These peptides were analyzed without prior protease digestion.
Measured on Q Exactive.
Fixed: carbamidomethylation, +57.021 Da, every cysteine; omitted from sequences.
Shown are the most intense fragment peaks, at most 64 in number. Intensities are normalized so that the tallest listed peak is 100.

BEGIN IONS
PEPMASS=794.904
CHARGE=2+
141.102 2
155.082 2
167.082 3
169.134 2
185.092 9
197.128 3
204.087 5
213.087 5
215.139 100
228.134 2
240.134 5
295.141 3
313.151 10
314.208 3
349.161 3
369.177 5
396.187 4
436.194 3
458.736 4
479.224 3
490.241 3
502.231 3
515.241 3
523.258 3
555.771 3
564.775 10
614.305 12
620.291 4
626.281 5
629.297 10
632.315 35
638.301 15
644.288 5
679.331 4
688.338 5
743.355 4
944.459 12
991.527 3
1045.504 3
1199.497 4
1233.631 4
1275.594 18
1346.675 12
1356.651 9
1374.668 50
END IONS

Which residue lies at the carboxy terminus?
Residue: valine (V).

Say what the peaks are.
215.139 is y2; 314.208 is y3; 155.082 is b2; 349.161 is b4; 436.194 is b5; 632.315 is b7; 944.459 is b10; 1045.504 is b11; 523.258 is b11 2+; 1275.594 is b13; 638.301 is b13 2+; 1374.668 is b14; 197.128 is y2-H2O; 515.241 is b6-H2O; 614.305 is b7-H2O; 564.775 is b12-H2O 2+; 629.297 is b13-H2O 2+; 1356.651 is b14-H2O; 679.331 is b14-NH3 2+; 1346.675 is a14; 167.082 is int(SP-H2O); 185.092 is int(SP); 295.141 is int(PSQ-H2O); 313.151 is int(PSQ); 644.288 is int(PSQTTE)

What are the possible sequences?
#1 GPGHSPVPSQTTEVPV: 0.99